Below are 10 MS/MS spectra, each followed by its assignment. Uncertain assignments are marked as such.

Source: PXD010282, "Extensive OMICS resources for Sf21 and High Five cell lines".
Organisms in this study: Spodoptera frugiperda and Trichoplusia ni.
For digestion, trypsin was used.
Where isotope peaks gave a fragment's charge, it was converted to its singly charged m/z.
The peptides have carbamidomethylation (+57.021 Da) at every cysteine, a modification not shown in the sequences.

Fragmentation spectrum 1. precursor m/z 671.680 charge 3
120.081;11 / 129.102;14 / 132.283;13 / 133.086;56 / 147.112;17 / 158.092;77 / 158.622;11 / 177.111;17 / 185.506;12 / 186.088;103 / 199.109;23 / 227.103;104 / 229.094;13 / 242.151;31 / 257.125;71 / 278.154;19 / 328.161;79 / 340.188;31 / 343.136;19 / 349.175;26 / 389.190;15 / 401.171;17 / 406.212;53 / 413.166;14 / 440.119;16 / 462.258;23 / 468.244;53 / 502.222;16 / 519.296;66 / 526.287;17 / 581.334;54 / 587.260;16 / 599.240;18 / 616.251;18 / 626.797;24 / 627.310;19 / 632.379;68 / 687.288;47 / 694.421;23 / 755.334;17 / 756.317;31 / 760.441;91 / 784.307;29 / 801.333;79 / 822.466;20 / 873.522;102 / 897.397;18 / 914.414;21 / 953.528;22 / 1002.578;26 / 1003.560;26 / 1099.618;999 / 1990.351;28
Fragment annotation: 147.112 (y1); 278.154 (y2); 406.212 (y3); 519.296 (y4); 632.379 (y5); 760.441 (y6); 873.522 (y7); 1099.618 (y9); 186.088 (b2); 257.125 (b3); 328.161 (b4); 687.288 (b7); 801.333 (b8); 914.414 (b9); 129.102 (y1-H2O); 389.190 (y3-NH3); 784.307 (b8-NH3); 897.397 (b9-NH3); 158.092 (a2); 199.109 (PE-CO internal); 227.103 (PE internal); 229.094 (NN internal); 242.151 (IQ internal); 340.188 (LPE internal); 343.136 (NNN internal); 468.244 (PEIQ internal)
ID: NAAAMNNNLPEIQLLQMK
Est. probability: 0.99
Taxon: Trichoplusia ni
Measured neutral mass: 2012.018 Da
Residues whose order the peaks leave open: N1-A2, M5-N7, P10-E11

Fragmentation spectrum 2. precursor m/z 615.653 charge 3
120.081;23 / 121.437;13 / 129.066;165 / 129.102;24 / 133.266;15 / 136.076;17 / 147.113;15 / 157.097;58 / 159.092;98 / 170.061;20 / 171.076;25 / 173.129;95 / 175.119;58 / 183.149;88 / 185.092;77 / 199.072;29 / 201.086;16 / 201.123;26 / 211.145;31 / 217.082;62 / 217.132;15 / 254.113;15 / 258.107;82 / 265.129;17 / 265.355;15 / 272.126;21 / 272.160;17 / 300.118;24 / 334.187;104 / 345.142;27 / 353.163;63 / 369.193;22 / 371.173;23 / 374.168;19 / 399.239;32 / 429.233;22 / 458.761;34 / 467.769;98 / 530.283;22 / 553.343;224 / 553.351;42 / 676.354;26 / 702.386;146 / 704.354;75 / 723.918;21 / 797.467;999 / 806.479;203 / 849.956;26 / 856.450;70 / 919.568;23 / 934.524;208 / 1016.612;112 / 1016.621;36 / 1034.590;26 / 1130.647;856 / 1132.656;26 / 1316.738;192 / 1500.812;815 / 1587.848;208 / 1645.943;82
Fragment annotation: 175.119 (y1); 553.343 (y5); 797.467 (y7); 399.239 (y7 2+); 934.524 (y8); 467.769 (y8 2+); 1130.647 (y10); 1316.738 (y11); 702.386 (y12 2+); 1500.812 (y13); 1587.848 (y14); 129.066 (b2); 258.107 (b3); 345.142 (b4); 157.097 (SP-CO internal); 185.092 (SP internal); 199.072 (ES-H2O internal); 201.086 (AE internal); 217.082 (ES internal); 254.113 (SPS-H2O internal); 272.126 (SPS internal); 334.187 (PVH internal); 353.163 (PSW-H2O internal); 371.173 (PSW internal); 704.354 (PSWPVH internal); 120.081 (immonium F); 159.092 (immonium W)
ID: GAESPSWPVHPFPPALR
Est. probability: 0.99
Taxon: Trichoplusia ni
Measured neutral mass: 1843.937 Da
Residues whose order the peaks leave open: G1-A2, P8-V9, P11-F12, P13-L16

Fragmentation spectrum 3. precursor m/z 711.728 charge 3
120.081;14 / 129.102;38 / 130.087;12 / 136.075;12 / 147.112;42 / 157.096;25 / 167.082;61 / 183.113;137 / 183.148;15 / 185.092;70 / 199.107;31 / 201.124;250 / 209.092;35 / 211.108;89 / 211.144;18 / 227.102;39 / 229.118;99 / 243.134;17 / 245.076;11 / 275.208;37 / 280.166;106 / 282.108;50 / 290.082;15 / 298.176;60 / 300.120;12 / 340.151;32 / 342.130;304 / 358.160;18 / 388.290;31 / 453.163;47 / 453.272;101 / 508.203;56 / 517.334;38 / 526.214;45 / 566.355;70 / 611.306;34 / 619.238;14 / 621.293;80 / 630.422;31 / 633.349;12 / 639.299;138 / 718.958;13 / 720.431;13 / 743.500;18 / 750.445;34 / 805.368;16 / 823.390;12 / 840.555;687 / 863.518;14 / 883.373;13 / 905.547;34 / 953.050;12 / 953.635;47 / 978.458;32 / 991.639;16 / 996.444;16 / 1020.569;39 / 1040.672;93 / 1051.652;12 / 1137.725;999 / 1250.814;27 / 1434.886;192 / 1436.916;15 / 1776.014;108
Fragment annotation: 147.112 (y1); 275.208 (y2); 388.290 (y3); 517.334 (y4); 630.422 (y5); 743.500 (y6); 840.555 (y7); 953.635 (y8); 1040.672 (y9); 1137.725 (y10); 1250.814 (y11); 1434.886 (y13); 1776.014 (y16); 229.118 (b2); 358.160 (b3); 883.373 (b8); 996.444 (b9); 129.102 (y1-H2O); 130.087 (y1-NH3); 211.108 (b2-H2O); 340.151 (b3-H2O); 201.124 (a2); 157.096 (PS-CO internal); 167.082 (PS-H2O internal); 183.148 (LP-CO internal); 185.092 (PS internal); 199.107 (EP-CO internal); 209.092 (EP-H2O internal); 211.144 (LP internal); 227.102 (EP internal); 243.134 (LE internal); 245.076 (ED internal); 280.166 (PSL-H2O internal); 282.108 (DPS-H2O internal); 298.176 (PSL internal); 300.120 (DPS internal); 342.130 (PED internal); 453.272 (PLLE internal); 526.214 (PEDPS internal); 566.355 (PLLEI internal); 639.299 (PEDPSL internal)
ID: EVEPEDPSLPSLPLLEIKK
Est. probability: 0.99
Taxon: Trichoplusia ni
Measured neutral mass: 2132.162 Da
Residues whose order the peaks leave open: E1-V2, P4-D6, P7-S8

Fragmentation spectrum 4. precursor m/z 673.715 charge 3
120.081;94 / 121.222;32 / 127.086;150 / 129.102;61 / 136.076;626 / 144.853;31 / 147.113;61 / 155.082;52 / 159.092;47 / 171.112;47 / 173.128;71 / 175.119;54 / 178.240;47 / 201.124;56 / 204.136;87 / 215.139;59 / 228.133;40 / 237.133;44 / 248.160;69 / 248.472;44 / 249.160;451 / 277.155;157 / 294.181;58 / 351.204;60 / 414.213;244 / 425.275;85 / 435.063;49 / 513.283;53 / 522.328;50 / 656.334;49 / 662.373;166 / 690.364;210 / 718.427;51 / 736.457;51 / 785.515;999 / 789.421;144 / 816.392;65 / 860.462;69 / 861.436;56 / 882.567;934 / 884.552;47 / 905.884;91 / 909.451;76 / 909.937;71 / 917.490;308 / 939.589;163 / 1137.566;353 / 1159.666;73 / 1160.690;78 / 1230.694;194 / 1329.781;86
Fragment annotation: 147.113 (y1); 248.160 (y2); 785.515 (y7); 882.567 (y8); 939.589 (y9); 1159.666 (y11); 1230.694 (y12); 1329.781 (y13); 277.155 (b2); 690.364 (b5); 789.421 (b6); 860.462 (b7); 917.490 (b8); 1137.566 (b10); 129.102 (y1-H2O); 249.160 (a2); 127.086 (GP-CO internal); 155.082 (GP internal); 171.112 (VA internal); 215.139 (TL internal); 228.133 (VAG internal); 237.133 (HV internal); 414.213 (LYH internal); 425.275 (PTLL internal); 513.283 (LYHV internal); 522.328 (PPTLL internal); 136.076 (immonium Y)
ID: LYLYHVAGYGPPTLLLTK
Est. probability: 0.99
Measured neutral mass: 2018.123 Da
Residues whose order the peaks leave open: L1-Y2, L3-H5, P12-L16

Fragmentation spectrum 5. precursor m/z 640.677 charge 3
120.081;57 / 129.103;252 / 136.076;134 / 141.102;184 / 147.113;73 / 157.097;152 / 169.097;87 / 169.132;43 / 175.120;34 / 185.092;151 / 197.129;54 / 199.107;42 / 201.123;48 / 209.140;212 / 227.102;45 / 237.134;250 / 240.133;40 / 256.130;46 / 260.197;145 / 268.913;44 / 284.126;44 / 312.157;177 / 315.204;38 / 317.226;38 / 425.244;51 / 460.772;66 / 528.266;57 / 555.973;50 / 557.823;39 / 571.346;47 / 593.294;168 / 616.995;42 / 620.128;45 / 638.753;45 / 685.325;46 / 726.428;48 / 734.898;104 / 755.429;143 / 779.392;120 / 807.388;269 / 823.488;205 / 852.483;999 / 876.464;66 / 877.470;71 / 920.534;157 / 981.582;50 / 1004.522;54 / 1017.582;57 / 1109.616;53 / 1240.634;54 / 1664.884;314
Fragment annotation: 147.113 (y1); 260.197 (y2); 571.346 (y5); 755.429 (y7); 852.483 (y8); 1109.616 (y10); 1664.884 (y15); 876.464 (y16 2+); 616.995 (y17 3+); 169.097 (b2); 256.130 (b3); 129.103 (y1-H2O); 141.102 (a2); 312.157 (PVD internal); 593.294 (PPSPVD internal); 685.325 (PVDLME internal)
ID: APSPVDLMEKPPSPVDLK
Est. probability: 0.99
Taxon: Trichoplusia ni
Measured neutral mass: 1919.009 Da
Residues whose order the peaks leave open: P4-M8, E9-K10, P12-S13, P14-D16

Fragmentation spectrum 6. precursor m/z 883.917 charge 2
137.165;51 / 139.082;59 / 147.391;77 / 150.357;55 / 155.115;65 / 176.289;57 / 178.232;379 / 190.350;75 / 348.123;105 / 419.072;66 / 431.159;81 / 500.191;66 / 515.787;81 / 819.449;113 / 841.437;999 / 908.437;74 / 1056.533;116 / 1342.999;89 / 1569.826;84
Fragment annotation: 841.437 (y8); 1056.533 (y10); 348.123 (b3); 431.159 (b4-H2O)
ID: M(ox)AETYVSQPPVQSEGK
Est. probability: 0.60
Competing matches: other, 0.40
Measured neutral mass: 1765.819 Da

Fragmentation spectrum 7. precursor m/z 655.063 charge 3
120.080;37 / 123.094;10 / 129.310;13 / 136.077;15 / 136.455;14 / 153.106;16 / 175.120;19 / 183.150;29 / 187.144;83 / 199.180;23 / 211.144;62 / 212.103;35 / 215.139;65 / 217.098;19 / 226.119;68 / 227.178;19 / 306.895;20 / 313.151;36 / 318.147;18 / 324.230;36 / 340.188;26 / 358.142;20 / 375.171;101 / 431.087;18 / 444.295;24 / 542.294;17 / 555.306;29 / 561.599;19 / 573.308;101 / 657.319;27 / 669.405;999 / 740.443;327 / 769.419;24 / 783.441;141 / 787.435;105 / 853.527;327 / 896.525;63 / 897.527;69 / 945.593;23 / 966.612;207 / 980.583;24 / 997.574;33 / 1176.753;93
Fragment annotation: 175.120 (y1); 444.295 (y4); 669.405 (y6); 740.443 (y7); 853.527 (y8); 966.612 (y9); 1176.753 (y11); 215.139 (b2); 787.435 (b7); 997.574 (b9); 769.419 (b7-H2O); 187.144 (a2); 183.150 (PI-CO internal); 199.180 (IL-CO internal); 211.144 (PI internal); 212.103 (PN internal); 226.119 (PQ internal); 227.178 (IL internal); 313.151 (TPN internal); 324.230 (PIL internal); 573.308 (PNTLF internal); 120.080 (immonium F)
ID: ITPNTLFPILIAPQGVIR
Est. probability: 0.90
Measured neutral mass: 1962.167 Da
Residues whose order the peaks leave open: I1-T2, P3-F7, P8-I9, P13-Q14, G15-I17

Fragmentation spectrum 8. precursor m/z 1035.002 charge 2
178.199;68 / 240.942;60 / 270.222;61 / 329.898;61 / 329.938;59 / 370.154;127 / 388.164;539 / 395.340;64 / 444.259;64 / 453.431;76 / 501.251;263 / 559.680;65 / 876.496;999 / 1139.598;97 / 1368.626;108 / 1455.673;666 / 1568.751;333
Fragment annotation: 876.496 (y7); 1368.626 (y11); 1455.673 (y12); 1568.751 (y13); 388.164 (b3); 501.251 (b4); 370.154 (b3-H2O)
ID: YSHLLSDDFDPTQIYVR
Est. probability: 0.90
Taxon: Trichoplusia ni
Measured neutral mass: 2067.989 Da
Residues whose order the peaks leave open: Y1-H3, D7-D10, P11-R17

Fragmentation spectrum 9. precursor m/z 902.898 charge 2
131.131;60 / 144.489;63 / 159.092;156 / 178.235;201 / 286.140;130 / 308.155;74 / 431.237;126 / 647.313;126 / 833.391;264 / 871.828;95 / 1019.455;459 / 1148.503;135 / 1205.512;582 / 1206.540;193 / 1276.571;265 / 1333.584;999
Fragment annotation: 431.237 (y3); 647.313 (y5); 833.391 (y6); 1019.455 (y8); 1148.503 (y9); 1205.512 (y10); 1276.571 (y11); 1333.584 (y12); 286.140 (b3); 159.092 (immonium W)
ID: VGEWGAGEGEWTDQQR
Est. probability: 0.99
Measured neutral mass: 1803.781 Da
Residues whose order the peaks leave open: V1-E3, G9-E10, T12-D13, Q14-R16

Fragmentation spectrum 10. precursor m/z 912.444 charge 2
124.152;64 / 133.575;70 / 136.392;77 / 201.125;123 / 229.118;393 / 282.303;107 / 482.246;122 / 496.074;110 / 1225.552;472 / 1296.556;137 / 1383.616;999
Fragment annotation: 1225.552 (y11); 1383.616 (y13); 229.118 (b2); 201.125 (a2)
ID: VELVSASFDDDVFAGPR
Est. probability: 0.60
Competing matches: other, 0.40
Measured neutral mass: 1822.873 Da